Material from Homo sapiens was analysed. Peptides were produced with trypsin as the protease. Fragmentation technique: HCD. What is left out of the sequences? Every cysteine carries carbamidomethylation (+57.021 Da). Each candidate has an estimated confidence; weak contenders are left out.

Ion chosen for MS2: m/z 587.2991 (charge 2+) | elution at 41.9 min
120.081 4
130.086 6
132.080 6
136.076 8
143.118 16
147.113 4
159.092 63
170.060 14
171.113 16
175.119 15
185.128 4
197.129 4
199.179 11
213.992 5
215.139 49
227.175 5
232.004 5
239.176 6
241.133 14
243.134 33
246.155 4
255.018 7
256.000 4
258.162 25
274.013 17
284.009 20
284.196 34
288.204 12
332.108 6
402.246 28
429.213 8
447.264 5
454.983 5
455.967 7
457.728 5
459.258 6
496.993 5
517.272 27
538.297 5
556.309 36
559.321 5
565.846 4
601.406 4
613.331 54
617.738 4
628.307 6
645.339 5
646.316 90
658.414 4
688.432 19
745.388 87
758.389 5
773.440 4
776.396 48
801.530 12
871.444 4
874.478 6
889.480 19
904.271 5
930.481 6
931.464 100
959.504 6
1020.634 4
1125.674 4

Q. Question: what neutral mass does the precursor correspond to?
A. (m/z − 1.00728) × 2 = 1172.584 Da.

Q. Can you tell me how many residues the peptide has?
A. Number of residues: 9.

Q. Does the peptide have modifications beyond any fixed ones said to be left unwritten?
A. Yes, this peptide carries deamidation on Q5.

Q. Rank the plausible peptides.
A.
1) LEWVQ[Deamidated]DNIR (prob. 0.99)

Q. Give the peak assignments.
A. 175.119 is y1; 288.204 is y2; 402.246 is y3; 517.272 is y4; 646.316 is y5; 745.388 is y6; 931.464 is y7; 243.134 is b2; 429.213 is b3; 628.307 is y5-18; 215.139 is a2; 159.092 is immonium W

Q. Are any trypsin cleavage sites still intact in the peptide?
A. The peptide contains none.

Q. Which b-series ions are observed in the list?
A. b2 and b3.

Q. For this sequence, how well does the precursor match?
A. m/z calculated: 587.2986. Resulting error: +0.9 ppm.